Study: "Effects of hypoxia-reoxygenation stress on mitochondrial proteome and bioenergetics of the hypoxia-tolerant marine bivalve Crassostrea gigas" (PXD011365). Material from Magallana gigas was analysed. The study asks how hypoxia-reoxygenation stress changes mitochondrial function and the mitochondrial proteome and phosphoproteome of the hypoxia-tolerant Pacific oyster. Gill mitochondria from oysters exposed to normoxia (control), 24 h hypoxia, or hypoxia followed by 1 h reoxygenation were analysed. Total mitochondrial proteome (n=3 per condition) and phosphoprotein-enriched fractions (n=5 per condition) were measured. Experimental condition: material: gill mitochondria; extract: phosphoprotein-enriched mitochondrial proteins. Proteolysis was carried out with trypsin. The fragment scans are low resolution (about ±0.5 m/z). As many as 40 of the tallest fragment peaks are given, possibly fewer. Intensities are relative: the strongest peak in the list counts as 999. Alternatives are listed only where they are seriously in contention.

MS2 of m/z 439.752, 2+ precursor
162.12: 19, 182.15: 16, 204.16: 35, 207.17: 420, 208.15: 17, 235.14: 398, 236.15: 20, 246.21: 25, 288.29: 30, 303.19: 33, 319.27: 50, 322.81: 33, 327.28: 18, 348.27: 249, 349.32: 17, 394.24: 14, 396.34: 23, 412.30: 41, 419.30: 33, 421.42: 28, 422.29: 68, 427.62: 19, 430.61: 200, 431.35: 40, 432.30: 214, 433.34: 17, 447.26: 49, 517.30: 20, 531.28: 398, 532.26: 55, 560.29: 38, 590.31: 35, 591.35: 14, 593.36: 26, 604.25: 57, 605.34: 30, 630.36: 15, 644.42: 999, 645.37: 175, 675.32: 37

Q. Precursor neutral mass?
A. The value is 877.489 Da, the product of (m/z − 1.00728) and 2.

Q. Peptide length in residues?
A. The peptide is 8 residues long.

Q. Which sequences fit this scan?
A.
1. SFLVLDGK [near certain, 99%]

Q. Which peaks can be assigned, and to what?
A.
644.42 → y6
207.17 → a2
531.28 → y5
235.14 → b2
348.27 → b3
432.30 → y4
430.61 → prec-H2O++
645.37 → y6 13C
532.26 → y5 13C
319.27 → y3
447.26 → b4
560.29 → b5
675.32 → b6
204.16 → y2
419.30 → a4
322.81 → y6++
396.34 → y7++
433.34 → y4 13C